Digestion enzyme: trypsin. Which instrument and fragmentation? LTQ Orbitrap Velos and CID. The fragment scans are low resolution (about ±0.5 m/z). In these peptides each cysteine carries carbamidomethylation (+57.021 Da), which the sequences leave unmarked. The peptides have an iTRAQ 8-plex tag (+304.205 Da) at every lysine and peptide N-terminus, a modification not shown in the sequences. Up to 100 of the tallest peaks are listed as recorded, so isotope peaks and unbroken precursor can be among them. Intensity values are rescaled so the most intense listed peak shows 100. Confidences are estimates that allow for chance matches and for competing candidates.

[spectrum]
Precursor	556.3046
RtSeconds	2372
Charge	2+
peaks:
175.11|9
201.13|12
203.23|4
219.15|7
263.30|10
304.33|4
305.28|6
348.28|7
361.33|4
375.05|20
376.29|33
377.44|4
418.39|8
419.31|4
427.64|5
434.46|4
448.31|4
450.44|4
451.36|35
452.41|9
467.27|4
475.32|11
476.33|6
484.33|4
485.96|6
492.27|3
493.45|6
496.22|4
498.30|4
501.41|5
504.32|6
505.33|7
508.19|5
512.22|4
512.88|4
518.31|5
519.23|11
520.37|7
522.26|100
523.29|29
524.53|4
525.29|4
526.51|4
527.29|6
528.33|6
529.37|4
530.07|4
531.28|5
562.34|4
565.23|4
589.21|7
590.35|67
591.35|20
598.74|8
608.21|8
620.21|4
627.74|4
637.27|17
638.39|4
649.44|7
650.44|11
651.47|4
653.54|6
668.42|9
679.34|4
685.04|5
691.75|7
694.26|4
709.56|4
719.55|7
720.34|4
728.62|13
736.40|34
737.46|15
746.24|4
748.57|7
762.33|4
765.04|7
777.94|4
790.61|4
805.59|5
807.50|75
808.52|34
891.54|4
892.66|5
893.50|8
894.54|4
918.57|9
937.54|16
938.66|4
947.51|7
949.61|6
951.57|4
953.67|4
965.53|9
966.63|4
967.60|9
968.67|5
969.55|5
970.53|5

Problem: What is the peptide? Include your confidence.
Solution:
1. AVDFAER | confident

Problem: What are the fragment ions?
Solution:
175.11	y1
522.26	y4
637.27	y5
736.40	y6
376.29	b1
475.32	b2
590.35	b3
737.46	b4
937.54	b6
504.32	y4-H2O
348.28	a1
562.34	a3
377.44	b1 M+1
523.29	y4 M+1
591.35	b3 M+1
638.39	y5 M+1
938.66	b6 M+1

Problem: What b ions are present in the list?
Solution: b1, b2, b3, b4 and b6.

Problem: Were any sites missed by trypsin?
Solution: No, none.

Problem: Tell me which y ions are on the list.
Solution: y1, y4, y5 and y6.

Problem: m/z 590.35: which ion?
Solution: m/z 590.35 is due to b3, that is, the first 3 residues (AVD), charge 1+.